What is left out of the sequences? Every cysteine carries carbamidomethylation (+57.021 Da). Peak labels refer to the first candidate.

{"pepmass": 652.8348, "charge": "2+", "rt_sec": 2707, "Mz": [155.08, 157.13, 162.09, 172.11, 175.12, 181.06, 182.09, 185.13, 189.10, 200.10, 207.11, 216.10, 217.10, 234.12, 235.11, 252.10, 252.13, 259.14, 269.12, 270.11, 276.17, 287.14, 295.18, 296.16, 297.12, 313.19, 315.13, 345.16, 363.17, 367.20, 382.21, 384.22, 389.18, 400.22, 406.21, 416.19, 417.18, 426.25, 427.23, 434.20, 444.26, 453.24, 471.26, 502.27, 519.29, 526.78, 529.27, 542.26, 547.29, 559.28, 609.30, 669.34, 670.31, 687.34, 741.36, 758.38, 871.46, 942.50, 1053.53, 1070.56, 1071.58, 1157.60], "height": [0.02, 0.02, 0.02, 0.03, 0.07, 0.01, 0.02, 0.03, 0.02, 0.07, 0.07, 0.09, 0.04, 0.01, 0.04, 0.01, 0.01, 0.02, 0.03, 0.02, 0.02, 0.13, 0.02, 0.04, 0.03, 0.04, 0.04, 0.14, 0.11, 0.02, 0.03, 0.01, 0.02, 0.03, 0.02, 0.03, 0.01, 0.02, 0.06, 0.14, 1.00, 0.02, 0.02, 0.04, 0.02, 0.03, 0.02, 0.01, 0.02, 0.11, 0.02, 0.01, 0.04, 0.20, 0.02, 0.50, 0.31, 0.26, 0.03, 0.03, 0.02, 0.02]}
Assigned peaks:
* 157.13 = int(AL-CO)
* 172.11 = int(QA-CO)
* 175.12 = y1
* 185.13 = int(AL)
* 200.10 = int(QA)
* 207.11 = a2
* 216.10 = int(SQ)
* 217.10 = b2-H2O
* 235.11 = b2
* 259.14 = y2-NH3
* 269.12 = int(SQA-H2O)
* 276.17 = y2
* 287.14 = int(SQA)
* 313.19 = int(QAL)
* 315.13 = int(AQD)
* 345.16 = b3-H2O
* 363.17 = b3
* 384.22 = int(QALA)
* 400.22 = int(SQAL)
* 406.21 = a4
* 416.19 = b4-H2O
* 417.18 = b4-NH3
* 426.25 = y4-H2O
* 427.23 = y4-NH3
* 434.20 = b4
* 444.26 = y4
* 519.29 = a5
* 526.78 = y10-H2O²⁺
* 529.27 = b5-H2O
* 542.26 = y5-NH3
* 547.29 = b5
* 559.28 = y5
* 669.34 = y6-H2O
* 670.31 = y6-NH3
* 687.34 = y6
* 741.36 = y7-NH3
* 758.38 = y7
* 871.46 = y8
* 942.50 = y9
* 1053.53 = y10-NH3
* 1070.56 = y10
* 1157.60 = y11
Sequence: FSQALAQDPATR (prob. 99%)
Modifications: none
Precursor mass error: +2.3 ppm
Share of listed intensity explained: 91%
Bonds covered: 10 of 11
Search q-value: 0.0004
Neutral mass: 1303.655 Da
Order not shown by the fragments: P9-A10

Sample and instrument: Protease: trypsin. Spectrometer: Q Exactive.